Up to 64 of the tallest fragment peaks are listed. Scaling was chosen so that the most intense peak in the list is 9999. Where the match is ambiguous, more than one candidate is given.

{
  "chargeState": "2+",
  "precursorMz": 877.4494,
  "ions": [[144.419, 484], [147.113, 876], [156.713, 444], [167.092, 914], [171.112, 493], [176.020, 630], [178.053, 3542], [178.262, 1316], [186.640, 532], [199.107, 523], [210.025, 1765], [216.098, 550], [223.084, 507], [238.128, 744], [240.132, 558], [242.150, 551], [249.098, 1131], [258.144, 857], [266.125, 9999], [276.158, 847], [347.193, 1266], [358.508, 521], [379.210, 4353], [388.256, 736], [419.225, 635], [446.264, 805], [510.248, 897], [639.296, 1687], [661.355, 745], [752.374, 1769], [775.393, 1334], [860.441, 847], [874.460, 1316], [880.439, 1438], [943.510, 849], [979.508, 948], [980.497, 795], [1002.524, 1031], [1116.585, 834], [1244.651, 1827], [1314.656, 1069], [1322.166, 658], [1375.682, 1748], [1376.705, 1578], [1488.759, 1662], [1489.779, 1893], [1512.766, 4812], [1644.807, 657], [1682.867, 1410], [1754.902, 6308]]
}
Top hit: (cam)-AHLMEIQVNGGTVAEK
Chance of being right: 0.60
Next best: AH(cam)LMEIQVNGGTVAEK 0.30
The doubt is over which residue is modified.
From protein: Large ribosomal subunit protein uL3 (Rpl3, P27659); Taxon: Mus musculus; Precursor neutral mass: 1752.884 Da
Peaks accounted for, assuming the first:
y_1	147.113
internal VA	171.112
internal GGT	216.098
a_2	238.128
internal IQ	242.150
y_2-H2O	258.144
b_2	266.125
y_2	276.158
y_3	347.193
b_3	379.210
y_4	446.264
b_4	510.248
b_5	639.296
y_7	661.355
b_6	752.374
y_8	775.393
y_9	874.460
b_7	880.439
b_8	979.508
y_10	1002.524
y_12	1244.651
y_13	1375.682
y_14	1488.759

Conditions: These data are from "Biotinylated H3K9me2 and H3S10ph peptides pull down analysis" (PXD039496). The sample analysed here came from Mus musculus. Conditions of this sample: strain: EGFP-SSC cell line; material: spermatogonial stem cell lysate; treatment: H3S10ph peptide bait; time: 48 h differentiation co-culture; extract: biotin-streptavidin peptide pull-down, on-bead digest. The peptides result from digestion with trypsin. MS/MS acquired on Orbitrap Fusion Lumos. Charge deconvolution was applied to those fragments whose charge was readable.